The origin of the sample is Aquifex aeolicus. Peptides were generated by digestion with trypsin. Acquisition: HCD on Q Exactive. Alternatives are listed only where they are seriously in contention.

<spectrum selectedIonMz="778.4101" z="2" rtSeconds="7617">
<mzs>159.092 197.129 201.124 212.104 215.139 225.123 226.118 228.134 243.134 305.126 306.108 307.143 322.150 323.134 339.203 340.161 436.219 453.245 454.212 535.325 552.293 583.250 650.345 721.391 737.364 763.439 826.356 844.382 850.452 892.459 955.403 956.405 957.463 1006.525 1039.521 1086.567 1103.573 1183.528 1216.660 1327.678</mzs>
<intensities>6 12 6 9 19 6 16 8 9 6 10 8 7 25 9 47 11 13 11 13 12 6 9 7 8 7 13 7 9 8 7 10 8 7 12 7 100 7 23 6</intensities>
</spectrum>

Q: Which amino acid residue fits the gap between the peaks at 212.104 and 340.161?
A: They sit 128.057 apart, and that matches glutamine (Q) (residue mass 128.059).

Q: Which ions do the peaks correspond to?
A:
ion	m/z
y4	535.325
y5 +D	650.345
y6 +L	763.439
y8 +NE	1006.525
y9 +P	1103.573
y9++	552.293
y10 +L	1216.660
y12++ +PQ	721.391
b2 +NP	212.104
b3 +Q	340.161
b4 +L	453.245
y9-NH3	1086.567
y11-NH3	1327.678
b3-H2O	322.150
b3-NH3	323.134
b4-NH3	436.219
int(EL-CO)	215.139
int(EL-H2O)	225.123
int(PQ)	226.118
int(EL)	243.134
int(PQL)	339.203

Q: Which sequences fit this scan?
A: NPQLPNELDFQLK
Est. probability: 99%

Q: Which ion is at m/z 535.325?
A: What appears at m/z 535.325 is y4, namely the last 4 residues (FQLK), charge 1+.

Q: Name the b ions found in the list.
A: b2, b3 and b4.